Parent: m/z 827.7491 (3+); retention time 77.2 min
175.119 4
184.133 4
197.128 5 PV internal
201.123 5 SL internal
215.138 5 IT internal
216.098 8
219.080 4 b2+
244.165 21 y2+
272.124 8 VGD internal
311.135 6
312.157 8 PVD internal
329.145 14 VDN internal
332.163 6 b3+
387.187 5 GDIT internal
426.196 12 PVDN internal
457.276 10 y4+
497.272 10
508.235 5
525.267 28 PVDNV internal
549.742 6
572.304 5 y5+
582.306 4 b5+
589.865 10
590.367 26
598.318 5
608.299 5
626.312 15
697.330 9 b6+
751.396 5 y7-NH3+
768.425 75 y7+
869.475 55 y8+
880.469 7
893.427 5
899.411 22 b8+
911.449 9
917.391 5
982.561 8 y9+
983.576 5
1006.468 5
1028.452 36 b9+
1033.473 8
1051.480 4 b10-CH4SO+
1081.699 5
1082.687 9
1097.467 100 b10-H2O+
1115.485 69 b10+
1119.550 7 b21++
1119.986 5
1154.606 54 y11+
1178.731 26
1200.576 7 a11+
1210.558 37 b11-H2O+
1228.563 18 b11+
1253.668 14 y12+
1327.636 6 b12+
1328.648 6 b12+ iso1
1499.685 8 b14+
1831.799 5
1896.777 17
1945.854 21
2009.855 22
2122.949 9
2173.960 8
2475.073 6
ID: M[+15.9949]ALIHDMAESLVGDITPVDNVPK - 99%
Modified residues: oxidation on M1 | Chemical formula: C107H177N27O36S2 | Monoisotopic mass: 2480.2291 Da | Precursor mass error: -1.5 ppm | Observed mass: 2480.225 Da

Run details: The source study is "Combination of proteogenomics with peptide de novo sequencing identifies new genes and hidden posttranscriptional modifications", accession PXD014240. Material from Sordaria macrospora was analysed. Conditions of this sample: strain: R19027 (wild type); genotype: wild type; genome: PRJNA391581; material: mycelium; time: 7 days; medium: BMM liquid medium; method: trypsin digestion, pH 8. Proteolysis was carried out with trypsin.